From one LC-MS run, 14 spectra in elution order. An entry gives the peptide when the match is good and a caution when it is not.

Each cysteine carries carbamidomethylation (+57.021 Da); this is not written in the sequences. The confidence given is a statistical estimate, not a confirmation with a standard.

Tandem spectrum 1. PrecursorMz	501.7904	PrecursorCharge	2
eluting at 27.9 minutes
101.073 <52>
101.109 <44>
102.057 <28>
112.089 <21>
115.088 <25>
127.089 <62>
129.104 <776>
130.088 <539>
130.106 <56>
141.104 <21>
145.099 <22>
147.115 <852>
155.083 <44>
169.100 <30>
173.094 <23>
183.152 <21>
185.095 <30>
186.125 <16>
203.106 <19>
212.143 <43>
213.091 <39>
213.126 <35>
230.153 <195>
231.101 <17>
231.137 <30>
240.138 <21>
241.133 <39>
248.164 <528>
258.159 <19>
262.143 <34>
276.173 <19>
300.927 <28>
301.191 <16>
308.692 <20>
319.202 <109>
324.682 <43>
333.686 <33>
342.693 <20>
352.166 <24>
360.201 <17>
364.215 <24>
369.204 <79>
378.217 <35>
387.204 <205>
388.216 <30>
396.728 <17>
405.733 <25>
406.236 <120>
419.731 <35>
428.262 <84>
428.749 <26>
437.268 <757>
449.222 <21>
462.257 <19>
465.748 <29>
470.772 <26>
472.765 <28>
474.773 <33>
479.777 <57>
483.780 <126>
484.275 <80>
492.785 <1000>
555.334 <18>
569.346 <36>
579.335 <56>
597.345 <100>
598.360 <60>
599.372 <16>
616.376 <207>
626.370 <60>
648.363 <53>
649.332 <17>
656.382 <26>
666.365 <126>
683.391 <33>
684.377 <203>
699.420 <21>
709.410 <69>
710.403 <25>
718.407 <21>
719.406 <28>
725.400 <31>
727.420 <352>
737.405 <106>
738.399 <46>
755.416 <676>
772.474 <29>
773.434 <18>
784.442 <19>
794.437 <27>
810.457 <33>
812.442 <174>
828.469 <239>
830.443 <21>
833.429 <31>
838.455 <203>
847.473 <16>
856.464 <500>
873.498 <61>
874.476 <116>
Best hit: KFWRHTK
Match probability: 0.30
Ion assignments: 101.109 a1 | 112.089 immonium R-NH3 | 129.104 y1-H2O | 130.088 y1-NH3 | 130.106 y1-H2O iso1 | 147.115 y1 | 230.153 y2-H2O | 231.137 y2-NH3 | 248.164 y2 | 258.159 b2-H2O | 276.173 b2 | 369.204 b5-H2O++ | 378.217 b5++ | 419.731 b6-H2O++ | 462.257 b3 | 492.785 prec-H2O++ | 727.420 a5 | 737.405 b5-H2O | 755.416 b5 | 828.469 a6 | 838.455 b6-H2O | 856.464 b6 | 874.476 y6

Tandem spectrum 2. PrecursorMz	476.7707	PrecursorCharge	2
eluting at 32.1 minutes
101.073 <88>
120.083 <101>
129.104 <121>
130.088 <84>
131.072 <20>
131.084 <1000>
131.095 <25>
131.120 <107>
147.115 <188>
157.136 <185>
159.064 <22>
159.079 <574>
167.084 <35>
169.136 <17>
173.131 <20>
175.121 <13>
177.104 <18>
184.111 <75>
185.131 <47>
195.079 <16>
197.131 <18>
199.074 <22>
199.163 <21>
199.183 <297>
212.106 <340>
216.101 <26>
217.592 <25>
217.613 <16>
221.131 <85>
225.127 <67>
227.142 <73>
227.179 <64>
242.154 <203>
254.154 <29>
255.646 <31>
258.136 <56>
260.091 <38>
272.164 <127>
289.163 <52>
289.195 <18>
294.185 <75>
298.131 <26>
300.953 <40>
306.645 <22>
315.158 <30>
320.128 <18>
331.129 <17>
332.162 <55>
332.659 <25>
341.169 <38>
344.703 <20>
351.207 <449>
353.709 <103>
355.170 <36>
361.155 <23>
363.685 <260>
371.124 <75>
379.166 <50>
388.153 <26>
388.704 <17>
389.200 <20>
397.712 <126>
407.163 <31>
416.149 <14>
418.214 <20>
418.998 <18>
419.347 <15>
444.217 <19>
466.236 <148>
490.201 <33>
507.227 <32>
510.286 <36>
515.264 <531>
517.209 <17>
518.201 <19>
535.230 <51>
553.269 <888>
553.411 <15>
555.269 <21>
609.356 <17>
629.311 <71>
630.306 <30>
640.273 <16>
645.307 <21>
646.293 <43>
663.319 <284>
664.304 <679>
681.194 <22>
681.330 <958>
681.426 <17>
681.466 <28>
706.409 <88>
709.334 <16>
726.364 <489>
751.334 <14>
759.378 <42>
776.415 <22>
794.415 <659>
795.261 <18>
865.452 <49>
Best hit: IIPNPEGGR
Match probability: 0.60
Ion assignments: 175.121 y1 | 199.183 a2 | 227.179 b2 | 258.136 y5++ | 289.163 y3 | 306.645 y6-NH3++ | 315.158 y6++ | 355.170 y7-NH3++ | 363.685 y7++ | 418.214 y4 | 515.264 y5 | 629.311 y6 | 709.334 y7-NH3 | 726.364 y7

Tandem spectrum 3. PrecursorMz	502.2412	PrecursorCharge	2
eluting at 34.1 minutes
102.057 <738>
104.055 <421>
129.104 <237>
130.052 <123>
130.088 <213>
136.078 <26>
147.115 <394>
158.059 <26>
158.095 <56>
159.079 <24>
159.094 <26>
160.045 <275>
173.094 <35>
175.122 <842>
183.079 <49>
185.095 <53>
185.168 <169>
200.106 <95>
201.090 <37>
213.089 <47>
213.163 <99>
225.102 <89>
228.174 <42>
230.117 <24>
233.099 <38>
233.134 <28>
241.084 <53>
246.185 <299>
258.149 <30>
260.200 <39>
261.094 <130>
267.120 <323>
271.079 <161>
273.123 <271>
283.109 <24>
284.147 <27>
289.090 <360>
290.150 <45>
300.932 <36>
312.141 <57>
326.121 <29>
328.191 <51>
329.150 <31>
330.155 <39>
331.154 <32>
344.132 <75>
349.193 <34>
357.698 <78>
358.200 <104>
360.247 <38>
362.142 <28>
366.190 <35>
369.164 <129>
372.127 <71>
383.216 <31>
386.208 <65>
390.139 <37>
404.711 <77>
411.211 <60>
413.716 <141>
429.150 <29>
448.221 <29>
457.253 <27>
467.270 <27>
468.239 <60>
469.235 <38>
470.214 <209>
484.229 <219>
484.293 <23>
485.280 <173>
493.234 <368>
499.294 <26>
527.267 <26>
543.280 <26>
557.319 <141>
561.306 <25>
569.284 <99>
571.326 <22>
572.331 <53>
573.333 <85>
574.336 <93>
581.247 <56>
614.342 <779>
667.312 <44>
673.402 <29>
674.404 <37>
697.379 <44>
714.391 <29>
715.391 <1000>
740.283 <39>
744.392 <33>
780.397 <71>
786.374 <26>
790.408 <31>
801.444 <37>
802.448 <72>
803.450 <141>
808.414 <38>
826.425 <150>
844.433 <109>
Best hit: unidentified

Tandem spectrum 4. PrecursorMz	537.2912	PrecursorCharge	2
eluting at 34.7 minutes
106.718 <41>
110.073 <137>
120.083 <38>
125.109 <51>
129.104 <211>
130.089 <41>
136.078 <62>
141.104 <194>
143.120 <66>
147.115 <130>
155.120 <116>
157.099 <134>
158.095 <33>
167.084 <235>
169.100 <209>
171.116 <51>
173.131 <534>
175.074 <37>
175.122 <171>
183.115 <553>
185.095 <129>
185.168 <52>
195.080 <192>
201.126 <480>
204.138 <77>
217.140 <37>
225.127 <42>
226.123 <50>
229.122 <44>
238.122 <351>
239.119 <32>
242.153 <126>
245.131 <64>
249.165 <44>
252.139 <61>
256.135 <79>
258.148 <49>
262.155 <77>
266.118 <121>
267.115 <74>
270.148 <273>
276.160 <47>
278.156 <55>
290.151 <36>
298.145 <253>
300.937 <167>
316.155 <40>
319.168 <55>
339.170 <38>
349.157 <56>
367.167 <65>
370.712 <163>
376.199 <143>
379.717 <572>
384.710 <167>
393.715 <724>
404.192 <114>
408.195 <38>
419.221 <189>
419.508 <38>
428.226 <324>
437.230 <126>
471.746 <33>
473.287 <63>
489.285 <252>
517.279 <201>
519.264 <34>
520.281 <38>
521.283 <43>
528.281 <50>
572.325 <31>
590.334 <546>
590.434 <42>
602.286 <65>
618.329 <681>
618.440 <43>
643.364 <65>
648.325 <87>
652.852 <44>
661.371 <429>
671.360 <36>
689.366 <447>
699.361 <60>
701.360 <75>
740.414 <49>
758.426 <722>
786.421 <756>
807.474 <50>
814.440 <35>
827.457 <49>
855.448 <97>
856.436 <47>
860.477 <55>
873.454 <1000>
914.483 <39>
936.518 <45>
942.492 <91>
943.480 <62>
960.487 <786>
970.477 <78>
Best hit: not identified

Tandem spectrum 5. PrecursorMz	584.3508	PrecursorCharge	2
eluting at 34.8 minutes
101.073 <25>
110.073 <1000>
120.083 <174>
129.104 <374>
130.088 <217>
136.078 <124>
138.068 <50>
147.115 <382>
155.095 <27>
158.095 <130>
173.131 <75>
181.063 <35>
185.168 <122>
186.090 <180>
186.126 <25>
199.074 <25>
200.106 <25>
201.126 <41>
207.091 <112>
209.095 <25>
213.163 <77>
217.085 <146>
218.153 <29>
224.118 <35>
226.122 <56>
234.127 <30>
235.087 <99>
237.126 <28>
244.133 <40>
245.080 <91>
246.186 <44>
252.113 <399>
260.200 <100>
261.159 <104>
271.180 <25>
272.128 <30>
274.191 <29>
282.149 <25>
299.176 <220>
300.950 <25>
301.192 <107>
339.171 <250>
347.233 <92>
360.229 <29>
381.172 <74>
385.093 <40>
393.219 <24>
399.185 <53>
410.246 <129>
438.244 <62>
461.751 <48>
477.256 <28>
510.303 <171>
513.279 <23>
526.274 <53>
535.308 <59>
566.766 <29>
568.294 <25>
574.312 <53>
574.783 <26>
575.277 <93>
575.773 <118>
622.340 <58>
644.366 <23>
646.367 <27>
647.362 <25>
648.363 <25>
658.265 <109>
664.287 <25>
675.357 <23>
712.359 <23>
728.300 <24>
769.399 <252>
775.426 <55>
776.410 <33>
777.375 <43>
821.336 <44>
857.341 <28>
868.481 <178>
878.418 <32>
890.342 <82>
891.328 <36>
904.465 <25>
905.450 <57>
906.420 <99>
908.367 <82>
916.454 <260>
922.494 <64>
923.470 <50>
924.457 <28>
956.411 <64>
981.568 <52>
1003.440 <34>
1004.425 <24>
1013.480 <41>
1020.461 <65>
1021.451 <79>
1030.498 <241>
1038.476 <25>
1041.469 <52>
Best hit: no peptide assigned

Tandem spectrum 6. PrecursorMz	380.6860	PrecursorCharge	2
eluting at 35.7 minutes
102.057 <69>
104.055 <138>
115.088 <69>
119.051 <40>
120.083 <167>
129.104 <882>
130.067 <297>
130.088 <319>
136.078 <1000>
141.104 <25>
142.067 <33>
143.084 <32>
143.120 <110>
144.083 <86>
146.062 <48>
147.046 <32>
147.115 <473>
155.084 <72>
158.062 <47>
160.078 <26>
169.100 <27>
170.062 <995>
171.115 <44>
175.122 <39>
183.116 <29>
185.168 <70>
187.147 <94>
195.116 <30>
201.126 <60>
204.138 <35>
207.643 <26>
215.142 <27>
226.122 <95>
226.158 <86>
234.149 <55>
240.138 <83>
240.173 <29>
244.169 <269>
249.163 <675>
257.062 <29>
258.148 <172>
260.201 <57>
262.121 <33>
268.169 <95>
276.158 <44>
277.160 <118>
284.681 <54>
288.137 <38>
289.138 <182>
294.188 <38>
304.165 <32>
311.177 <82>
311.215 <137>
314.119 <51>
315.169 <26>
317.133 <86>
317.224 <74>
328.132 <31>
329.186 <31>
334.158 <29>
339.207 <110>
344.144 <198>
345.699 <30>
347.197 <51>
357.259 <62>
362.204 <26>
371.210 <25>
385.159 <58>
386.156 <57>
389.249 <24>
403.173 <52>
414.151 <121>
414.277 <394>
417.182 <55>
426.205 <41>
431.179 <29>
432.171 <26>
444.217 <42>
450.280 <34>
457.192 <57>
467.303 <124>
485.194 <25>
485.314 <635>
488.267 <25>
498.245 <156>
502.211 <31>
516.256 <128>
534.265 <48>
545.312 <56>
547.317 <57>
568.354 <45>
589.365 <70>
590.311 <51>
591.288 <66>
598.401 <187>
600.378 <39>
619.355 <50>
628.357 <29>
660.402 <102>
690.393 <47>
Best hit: no confident match

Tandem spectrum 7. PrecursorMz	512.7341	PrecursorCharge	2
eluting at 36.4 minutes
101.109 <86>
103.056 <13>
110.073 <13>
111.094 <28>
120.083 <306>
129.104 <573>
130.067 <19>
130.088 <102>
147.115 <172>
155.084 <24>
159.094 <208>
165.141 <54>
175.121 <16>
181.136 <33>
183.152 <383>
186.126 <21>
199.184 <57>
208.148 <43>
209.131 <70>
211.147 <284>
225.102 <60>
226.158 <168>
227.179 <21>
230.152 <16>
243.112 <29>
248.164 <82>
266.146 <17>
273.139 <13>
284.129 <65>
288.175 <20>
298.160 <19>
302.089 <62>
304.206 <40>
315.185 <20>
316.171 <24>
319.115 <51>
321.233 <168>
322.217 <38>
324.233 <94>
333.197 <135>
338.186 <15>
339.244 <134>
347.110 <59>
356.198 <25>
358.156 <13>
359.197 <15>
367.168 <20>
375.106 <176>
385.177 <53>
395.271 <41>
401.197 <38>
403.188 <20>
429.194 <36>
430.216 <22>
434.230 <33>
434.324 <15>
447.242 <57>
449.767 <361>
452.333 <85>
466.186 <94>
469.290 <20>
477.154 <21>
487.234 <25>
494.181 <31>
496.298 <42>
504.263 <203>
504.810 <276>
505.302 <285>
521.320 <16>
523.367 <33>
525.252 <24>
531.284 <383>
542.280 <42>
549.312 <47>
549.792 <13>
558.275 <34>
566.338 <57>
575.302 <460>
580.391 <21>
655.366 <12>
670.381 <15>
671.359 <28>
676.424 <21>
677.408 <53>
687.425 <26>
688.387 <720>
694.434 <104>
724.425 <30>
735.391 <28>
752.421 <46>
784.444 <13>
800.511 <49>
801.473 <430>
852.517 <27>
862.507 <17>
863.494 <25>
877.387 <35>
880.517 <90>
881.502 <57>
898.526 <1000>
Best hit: not identified

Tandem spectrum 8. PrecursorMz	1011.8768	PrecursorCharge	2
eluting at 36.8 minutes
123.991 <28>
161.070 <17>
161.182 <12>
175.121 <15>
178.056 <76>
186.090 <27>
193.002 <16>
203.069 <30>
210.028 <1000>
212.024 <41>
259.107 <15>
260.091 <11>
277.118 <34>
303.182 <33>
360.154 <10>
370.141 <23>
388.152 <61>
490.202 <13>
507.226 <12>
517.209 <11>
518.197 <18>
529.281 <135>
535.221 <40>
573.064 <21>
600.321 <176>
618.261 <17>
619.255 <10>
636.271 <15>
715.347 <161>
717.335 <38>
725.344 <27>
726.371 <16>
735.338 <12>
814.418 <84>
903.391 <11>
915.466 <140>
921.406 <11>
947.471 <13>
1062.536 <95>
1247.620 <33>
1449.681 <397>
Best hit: no reliable match

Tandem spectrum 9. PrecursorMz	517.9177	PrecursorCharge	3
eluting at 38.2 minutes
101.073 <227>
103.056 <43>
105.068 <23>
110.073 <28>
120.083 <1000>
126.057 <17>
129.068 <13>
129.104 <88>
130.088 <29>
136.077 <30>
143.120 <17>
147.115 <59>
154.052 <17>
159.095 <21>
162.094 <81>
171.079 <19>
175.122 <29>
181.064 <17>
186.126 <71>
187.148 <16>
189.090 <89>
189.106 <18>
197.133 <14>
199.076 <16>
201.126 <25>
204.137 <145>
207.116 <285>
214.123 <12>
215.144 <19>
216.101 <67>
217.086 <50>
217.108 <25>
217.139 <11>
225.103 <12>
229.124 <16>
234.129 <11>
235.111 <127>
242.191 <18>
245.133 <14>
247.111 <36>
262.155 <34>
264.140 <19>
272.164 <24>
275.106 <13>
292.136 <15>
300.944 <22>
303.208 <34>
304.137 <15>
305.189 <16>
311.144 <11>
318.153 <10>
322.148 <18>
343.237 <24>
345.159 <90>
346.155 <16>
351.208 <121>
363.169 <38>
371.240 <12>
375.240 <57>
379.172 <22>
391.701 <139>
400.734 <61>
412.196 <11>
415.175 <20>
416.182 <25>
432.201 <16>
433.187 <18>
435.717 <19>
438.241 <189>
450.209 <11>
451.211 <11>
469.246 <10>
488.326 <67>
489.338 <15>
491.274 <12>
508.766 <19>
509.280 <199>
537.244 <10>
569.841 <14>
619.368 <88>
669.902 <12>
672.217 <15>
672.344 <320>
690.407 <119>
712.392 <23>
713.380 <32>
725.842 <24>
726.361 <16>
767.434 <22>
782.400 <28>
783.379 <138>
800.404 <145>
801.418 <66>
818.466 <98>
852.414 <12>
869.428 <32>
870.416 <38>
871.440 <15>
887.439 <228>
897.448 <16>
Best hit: unknown

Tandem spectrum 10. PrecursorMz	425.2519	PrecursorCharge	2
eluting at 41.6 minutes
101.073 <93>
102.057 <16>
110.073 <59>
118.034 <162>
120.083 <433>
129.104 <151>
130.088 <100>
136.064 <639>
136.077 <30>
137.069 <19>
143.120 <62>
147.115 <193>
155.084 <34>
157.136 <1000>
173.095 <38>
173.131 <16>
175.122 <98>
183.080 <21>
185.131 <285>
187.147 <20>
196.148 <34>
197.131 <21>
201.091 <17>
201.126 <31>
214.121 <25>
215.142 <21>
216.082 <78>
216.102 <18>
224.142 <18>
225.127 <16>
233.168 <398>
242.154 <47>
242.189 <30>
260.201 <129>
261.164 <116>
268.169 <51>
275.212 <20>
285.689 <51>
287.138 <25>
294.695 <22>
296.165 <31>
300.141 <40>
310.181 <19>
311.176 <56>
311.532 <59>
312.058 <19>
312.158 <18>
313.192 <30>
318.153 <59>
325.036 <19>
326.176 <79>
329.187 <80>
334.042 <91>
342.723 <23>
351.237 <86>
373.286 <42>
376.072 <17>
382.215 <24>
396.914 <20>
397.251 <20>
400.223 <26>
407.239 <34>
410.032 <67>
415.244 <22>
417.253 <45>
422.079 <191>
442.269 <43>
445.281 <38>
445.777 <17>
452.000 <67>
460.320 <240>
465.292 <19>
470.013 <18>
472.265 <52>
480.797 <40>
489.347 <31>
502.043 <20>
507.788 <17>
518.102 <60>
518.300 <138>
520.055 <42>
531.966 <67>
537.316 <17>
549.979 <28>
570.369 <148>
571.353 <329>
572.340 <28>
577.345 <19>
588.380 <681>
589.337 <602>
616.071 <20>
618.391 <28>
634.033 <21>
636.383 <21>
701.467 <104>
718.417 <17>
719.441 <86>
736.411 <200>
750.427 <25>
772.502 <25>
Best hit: LFATIER
Match probability: 0.75
Ion assignments: 102.057 immonium E | 120.083 immonium F | 175.122 y1 | 233.168 a2 | 261.164 b2 | 287.138 y2-NH3 | 400.223 y3-NH3 | 415.244 b4-H2O | 417.253 y3 | 518.300 y4 | 589.337 y5 | 736.411 y6

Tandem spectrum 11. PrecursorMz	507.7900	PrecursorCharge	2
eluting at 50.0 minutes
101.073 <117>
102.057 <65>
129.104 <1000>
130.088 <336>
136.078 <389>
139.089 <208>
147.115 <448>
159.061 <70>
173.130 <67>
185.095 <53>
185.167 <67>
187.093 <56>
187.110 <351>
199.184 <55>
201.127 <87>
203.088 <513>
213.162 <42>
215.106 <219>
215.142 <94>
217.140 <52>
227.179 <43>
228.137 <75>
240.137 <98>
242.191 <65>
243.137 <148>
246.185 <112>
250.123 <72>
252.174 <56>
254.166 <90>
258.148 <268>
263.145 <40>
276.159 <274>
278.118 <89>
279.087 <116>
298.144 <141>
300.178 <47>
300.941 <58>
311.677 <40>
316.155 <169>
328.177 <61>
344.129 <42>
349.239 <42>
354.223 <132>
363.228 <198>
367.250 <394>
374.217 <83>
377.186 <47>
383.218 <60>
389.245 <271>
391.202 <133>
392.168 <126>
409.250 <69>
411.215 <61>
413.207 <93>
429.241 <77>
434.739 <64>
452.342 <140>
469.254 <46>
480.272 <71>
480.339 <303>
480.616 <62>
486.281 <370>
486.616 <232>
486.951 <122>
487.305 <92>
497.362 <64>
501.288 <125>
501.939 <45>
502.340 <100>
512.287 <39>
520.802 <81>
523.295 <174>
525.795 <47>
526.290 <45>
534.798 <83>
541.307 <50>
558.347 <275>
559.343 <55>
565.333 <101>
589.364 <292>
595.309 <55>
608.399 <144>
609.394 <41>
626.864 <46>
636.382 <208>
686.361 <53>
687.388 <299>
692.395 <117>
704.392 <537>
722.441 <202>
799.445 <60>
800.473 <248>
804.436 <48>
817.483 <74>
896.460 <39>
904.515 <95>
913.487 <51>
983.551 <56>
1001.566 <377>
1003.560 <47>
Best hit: DVLEALAQR
Match probability: 0.85
Elemental formula: C43H75N13O15
Backbone bonds with an ion: 5 of 8
Ion assignments: 101.073 immonium Q | 102.057 immonium E | 187.110 a2 | 215.106 b2 | 374.217 y3 | 487.305 y4 | 541.307 y5-NH3 | 558.347 y5 | 687.388 y6 | 800.473 y7
Further peaks fit a co-eluting peptide: RPLIQNYLNYVK [z=3] - 147.115 y1 | 246.185 y2 | 254.166 b2 | 367.250 b3 | 409.250 y3 | 480.339 b4 | 523.295 y4 | 608.399 b5 | 636.382 y5 | 722.441 b6 | 799.445 y6 | 913.487 y7

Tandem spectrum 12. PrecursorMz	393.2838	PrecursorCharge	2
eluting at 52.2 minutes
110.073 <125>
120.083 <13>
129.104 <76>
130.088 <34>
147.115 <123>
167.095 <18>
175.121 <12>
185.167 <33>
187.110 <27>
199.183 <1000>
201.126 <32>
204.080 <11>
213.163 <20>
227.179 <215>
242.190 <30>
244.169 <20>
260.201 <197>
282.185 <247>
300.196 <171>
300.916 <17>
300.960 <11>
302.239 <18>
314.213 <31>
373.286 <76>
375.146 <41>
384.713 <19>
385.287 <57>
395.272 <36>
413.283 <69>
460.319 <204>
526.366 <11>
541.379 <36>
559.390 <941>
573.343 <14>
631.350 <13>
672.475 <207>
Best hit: LIVSLLK
Match probability: 0.95
Elemental formula: C38H72N8O9
Backbone bonds with an ion: 6 of 6
Ion assignments: 129.104 y1-H2O | 130.088 y1-NH3 | 147.115 y1 | 185.167 internal-IV-CO | 187.110 internal-VS | 199.183 a2 | 201.126 internal-SL | 213.163 internal-IV | 227.179 b2 | 242.190 y2-H2O | 260.201 y2 | 282.185 internal-IVS-H2O | 300.196 internal-IVS | 314.213 internal-SLL | 373.286 y3 | 385.287 a4 | 395.272 b4-H2O | 413.283 b4 | 460.319 y4 | 526.366 b5 | 541.379 y5-H2O | 559.390 y5 | 672.475 y6

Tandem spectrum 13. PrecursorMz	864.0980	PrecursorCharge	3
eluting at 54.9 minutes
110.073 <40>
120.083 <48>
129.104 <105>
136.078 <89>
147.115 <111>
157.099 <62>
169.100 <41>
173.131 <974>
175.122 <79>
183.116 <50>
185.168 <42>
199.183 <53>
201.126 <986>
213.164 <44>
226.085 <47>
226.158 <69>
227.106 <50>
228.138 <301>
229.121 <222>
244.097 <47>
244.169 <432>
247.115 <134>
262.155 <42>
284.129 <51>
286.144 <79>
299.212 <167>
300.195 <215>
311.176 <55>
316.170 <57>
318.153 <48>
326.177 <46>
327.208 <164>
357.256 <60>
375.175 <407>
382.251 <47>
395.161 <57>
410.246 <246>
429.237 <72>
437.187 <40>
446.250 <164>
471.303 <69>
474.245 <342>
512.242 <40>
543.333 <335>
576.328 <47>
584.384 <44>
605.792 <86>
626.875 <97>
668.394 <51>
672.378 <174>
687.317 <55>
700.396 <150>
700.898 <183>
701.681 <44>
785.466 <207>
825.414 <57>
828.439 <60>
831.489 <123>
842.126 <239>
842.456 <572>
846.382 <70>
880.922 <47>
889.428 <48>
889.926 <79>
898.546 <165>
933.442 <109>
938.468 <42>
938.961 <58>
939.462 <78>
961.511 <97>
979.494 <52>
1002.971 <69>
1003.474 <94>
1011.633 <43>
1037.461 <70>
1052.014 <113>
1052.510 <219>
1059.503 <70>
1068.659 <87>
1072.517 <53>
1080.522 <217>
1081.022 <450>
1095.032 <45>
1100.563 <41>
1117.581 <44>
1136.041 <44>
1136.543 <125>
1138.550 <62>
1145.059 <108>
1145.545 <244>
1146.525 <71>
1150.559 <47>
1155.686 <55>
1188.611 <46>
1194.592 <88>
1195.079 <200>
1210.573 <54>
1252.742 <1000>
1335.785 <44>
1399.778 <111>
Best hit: unassigned

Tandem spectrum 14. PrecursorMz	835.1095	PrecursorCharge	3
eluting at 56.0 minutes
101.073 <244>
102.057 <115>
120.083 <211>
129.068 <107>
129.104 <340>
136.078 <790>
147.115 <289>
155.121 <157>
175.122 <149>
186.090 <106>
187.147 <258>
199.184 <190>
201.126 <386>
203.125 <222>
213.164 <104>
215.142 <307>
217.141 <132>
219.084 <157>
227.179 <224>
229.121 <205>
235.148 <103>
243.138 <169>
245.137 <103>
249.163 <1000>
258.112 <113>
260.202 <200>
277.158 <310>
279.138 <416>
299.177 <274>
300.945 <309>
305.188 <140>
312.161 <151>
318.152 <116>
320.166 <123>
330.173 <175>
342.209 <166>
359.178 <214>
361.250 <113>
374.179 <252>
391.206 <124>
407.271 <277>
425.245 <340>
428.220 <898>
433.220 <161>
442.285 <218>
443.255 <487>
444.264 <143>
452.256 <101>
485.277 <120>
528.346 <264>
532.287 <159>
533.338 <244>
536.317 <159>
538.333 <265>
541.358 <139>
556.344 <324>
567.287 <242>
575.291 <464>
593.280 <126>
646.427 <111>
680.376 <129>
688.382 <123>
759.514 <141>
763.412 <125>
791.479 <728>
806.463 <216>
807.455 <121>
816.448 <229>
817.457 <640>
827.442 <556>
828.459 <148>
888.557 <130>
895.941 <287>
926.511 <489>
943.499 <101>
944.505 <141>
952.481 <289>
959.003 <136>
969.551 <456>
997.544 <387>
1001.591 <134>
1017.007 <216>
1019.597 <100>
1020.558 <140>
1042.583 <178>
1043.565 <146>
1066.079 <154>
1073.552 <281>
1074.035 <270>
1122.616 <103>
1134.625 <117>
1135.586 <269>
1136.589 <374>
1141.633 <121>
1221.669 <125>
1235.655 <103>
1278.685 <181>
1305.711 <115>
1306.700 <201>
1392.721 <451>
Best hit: none found

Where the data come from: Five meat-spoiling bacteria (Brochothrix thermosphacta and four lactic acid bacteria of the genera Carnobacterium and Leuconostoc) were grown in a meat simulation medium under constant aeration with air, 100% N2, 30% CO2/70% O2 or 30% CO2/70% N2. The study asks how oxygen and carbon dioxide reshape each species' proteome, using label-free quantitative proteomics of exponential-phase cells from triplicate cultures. Proteolysis was carried out with trypsin. The instrument in this experiment was Q Exactive HF-X; ions were fragmented by HCD.